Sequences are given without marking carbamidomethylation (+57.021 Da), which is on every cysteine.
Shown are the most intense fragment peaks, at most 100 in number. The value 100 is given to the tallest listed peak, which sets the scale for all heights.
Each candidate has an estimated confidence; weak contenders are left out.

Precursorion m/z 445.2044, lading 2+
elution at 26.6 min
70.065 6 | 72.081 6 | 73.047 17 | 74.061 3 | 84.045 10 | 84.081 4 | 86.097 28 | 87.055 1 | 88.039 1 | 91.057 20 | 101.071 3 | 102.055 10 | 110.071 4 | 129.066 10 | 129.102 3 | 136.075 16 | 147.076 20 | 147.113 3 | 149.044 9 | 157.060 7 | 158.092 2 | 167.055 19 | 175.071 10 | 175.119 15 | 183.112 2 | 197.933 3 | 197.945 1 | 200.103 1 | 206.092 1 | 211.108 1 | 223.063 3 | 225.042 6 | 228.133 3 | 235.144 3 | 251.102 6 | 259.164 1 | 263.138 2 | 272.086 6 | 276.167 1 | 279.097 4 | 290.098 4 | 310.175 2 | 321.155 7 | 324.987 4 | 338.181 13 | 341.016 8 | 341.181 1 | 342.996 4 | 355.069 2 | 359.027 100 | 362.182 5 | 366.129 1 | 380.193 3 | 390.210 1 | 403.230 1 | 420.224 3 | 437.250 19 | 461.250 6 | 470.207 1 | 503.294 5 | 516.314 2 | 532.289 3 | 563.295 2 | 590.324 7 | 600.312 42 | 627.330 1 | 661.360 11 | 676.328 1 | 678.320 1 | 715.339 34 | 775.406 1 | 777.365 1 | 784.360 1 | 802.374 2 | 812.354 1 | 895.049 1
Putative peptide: SSDYVYR (confident, 99%)
Modified residues: none
Elemental formula: C39H56N10O14
Mass error: -3.9 ppm
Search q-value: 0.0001
Protein match: Metallo-beta-lactamase domain-containing protein 1 (A0A5K4F0M2)
Protein positions: 19-25
Species: Schistosoma mansoni
Measured neutral mass: 888.394 Da
Matched peaks: 72.081 is imm. V, 88.039 is imm. D, 136.075 is imm. Y, 147.076 is a2, 157.060 is b2-H2O, 158.092 is y1-NH3, 175.071 is b2, 175.119 is y1, 272.086 is b3-H2O, 290.098 is b3, 321.155 is y2-NH3, 338.181 is y2, 366.129 is int. SDY, 420.224 is y3-NH3, 437.250 is y3, 600.312 is y4, 715.339 is y5, 784.360 is y6-H2O, 802.374 is y6
Further peaks fit a co-eluting peptide: LNASLNTR (2+, m/z 444.75): 228.133 is b2, 276.167 is y2, 390.210 is y3, 503.294 is y4, 590.324 is y5, 661.360 is y6, 775.406 is y7

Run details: In terms of species, the sample is from Schistosoma mansoni. Experimental condition: material: esophageal fragment of adult worm; time: adult, 45 days after mouse infection. Protease used: trypsin. The instrument in this experiment was Q Exactive HF.